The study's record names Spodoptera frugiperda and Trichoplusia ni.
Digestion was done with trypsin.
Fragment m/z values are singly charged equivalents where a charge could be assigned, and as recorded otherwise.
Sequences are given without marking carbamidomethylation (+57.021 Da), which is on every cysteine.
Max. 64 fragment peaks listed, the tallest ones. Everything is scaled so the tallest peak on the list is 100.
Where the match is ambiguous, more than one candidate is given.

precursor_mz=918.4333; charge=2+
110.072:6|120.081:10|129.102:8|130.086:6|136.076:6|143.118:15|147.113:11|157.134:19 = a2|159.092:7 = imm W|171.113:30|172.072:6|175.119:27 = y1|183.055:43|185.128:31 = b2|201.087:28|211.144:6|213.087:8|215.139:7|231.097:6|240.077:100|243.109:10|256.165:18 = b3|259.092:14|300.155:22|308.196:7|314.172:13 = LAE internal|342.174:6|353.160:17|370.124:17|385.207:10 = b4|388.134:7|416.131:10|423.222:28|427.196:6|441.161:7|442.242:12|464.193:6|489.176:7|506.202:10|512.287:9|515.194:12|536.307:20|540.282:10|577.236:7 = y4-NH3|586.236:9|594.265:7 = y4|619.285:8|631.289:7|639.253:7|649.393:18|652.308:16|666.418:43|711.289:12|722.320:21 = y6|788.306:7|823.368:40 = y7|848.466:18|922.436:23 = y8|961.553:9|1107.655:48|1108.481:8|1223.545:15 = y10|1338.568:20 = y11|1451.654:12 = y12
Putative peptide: ALAELDDWVTGAW[Trp->Kynurenin]NDR 85%; or something unlisted 15%
Mods: oxidation to kynurenine on W13
Molecular formula: C80H118N22O28
Monoisotopic mass: 1834.8486 Da
Precursor mass error: +1.9 ppm
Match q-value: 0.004
Source protein: Eukaryotic translation initiation factor 3 subunit C (LOC118274724, A0A2H1V5U3)
Protein positions: 106-121
Protein's organism: Spodoptera frugiperda
Observed mass: 1834.852 Da
Residues whose order the peaks leave open: A1-L2, D7-W8, G11-A12, W13-D15